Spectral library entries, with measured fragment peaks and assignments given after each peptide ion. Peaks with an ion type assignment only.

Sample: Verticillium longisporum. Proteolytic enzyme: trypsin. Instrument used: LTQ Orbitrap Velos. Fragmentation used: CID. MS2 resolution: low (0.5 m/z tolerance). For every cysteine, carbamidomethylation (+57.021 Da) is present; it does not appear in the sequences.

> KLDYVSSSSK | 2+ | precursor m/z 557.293
242.25 4 b2
339.32 5 b3-H2O
357.26 14 b3
408.33 5 y4
492.16 5 a4
495.32 31 y5
496.52 8 y5 isotope
520.21 8 b4
594.40 23 y6
619.28 12 b5
757.31 60 y7
758.35 12 y7 isotope
793.44 3 b7
872.40 78 y8
873.44 21 y8 isotope
880.57 4 b8
985.47 100 y9
986.63 24 y9 isotope
Assignment confidence: 99%

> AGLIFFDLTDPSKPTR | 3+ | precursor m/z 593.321
242.19 4 b3
327.29 4 a4
343.28 7 y6(2+)
400.85 22 y7(2+)
451.32 5 y8(2+)
502.38 5 b5
507.91 3 y9(2+)
550.72 17 y14(3+)
565.27 6 y10(2+)
586.84 3 b11-H2O(2+)
638.93 32 y11(2+)
649.48 4 b6
712.56 100 y12(2+)
768.93 45 y13(2+)
825.46 4 y14(2+)
853.91 4 y15(2+)
978.49 4 b9
979.34 1 b9 isotope
Assignment confidence: 99%